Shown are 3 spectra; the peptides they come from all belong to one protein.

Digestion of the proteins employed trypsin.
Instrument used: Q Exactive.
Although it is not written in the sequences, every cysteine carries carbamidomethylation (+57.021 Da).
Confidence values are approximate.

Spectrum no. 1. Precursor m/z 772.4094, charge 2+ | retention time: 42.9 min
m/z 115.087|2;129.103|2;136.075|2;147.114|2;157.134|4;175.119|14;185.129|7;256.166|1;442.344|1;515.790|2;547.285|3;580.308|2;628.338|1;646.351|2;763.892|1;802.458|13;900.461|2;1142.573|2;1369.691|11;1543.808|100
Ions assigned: 175.119 (y1); 547.285 (y5); 646.351 (y6); 802.458 (y7); 515.790 (y9^2); 580.308 (y10^2); 185.129 (b2); 256.166 (b3); 1369.691 (b13); 628.338 (y6-H2O); 900.461 (y8-NH3); 1142.573 (y10-NH3); 157.134 (a2); 763.892 (parent-NH3^2); 1543.808 (parent)
Possible sequences:
1. LAAEELDRVGLSDR: 99%

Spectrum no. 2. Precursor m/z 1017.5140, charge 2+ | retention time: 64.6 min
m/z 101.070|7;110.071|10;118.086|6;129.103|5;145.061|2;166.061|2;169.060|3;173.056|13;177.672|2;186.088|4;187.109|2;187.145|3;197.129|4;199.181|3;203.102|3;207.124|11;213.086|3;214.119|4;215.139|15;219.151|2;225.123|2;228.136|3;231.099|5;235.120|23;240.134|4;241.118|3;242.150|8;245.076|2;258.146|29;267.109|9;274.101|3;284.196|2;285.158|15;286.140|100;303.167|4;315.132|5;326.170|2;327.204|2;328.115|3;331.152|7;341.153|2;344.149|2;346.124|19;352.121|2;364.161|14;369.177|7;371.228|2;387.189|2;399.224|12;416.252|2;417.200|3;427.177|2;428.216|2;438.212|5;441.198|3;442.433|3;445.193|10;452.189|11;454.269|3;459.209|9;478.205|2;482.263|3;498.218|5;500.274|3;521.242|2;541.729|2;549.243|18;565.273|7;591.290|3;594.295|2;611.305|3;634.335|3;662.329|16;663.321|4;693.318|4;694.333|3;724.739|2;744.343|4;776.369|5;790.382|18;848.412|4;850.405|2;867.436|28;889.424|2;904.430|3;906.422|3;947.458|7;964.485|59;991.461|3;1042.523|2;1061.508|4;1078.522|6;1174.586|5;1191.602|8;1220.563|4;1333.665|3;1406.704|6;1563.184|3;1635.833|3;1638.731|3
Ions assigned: 118.086 (y1); 303.167 (y3); 416.252 (y4); 867.436 (y8); 964.485 (y9); 1078.522 (y10); 173.056 (b2); 286.140 (b3); 399.224 (b4); 500.274 (b5); 744.343 (b7); 285.158 (y3-H2O); 850.405 (y8-NH3); 947.458 (y9-NH3); 1061.508 (y10-NH3); 1174.586 (y11-NH3); 482.263 (b5-H2O); 611.305 (b6-H2O); 145.061 (a2); 258.146 (a3); 371.228 (a4); 186.088 (internal GQ); 187.145 (internal IT-CO); 197.129 (internal IT-H2O); 203.102 (internal TE-CO); 207.124 (internal PH-CO); 213.086 (internal TE-H2O); 215.139 (internal IT); 228.136 (internal LN); 231.099 (internal TE); 235.120 (internal PH); 242.150 (internal QI); 245.076 (internal ED); 267.109 (internal HE); 284.196 (internal GLI); 315.132 (internal EGQ); 327.204 (internal VLN); 328.115 (internal TED-H2O); 344.149 (internal EDV); 346.124 (internal TED); 364.161 (internal PHE); 428.216 (internal EGQI); 445.193 (internal TEDV); 452.189 (internal HEGQ); 459.209 (internal ITED); 478.205 (internal NPHE); 549.243 (internal PHEGQ); 662.329 (internal PHEGQI); 101.070 (immonium Q); 110.071 (immonium H)
Possible sequences:
1. DGLITEDVLNPHEGQIQGV: 99%

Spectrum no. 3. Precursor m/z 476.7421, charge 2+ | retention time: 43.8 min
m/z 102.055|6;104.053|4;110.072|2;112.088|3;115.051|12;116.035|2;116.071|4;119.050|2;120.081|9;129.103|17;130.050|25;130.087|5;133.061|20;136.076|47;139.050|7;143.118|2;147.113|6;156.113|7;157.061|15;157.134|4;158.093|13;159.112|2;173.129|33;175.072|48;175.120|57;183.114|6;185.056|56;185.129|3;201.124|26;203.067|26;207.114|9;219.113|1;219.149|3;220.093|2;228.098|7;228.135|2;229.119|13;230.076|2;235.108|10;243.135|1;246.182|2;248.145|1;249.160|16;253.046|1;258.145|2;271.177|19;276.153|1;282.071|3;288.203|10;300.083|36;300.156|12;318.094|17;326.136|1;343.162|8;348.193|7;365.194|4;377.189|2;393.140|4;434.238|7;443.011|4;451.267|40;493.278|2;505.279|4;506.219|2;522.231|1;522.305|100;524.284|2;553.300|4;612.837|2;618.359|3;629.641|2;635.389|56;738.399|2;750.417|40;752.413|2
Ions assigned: 175.120 (y1); 288.203 (y2); 451.267 (y3); 522.305 (y4); 635.389 (y5); 750.417 (y6); 203.067 (b2); 318.094 (b3); 158.093 (y1-NH3); 271.177 (y2-NH3); 434.238 (y3-NH3); 505.279 (y4-NH3); 618.359 (y5-NH3); 185.056 (b2-H2O); 300.083 (b3-H2O); 175.072 (a2); 157.134 (internal LA-CO); 185.129 (internal LA); 201.124 (internal DL-CO); 207.114 (internal AY-CO); 229.119 (internal DL); 235.108 (internal AY); 300.156 (internal DLA); 348.193 (internal LAY); 112.088 (immonium R-NH3); 136.076 (immonium Y)
Possible sequences:
1. DSDLAYLR: 99%

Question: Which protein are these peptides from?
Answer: ABC transporter ATP-binding protein (FUT82_12190, A0A0B7GUL2, Treponema phagedenis).

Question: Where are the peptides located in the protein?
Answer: DSDLAYLR (76-83), LAAEELDRVGLSDR (123-136), DGLITEDVLNPHEGQIQGV (217-235).

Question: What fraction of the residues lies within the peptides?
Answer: Together they cover 41 out of 235 residues (17%).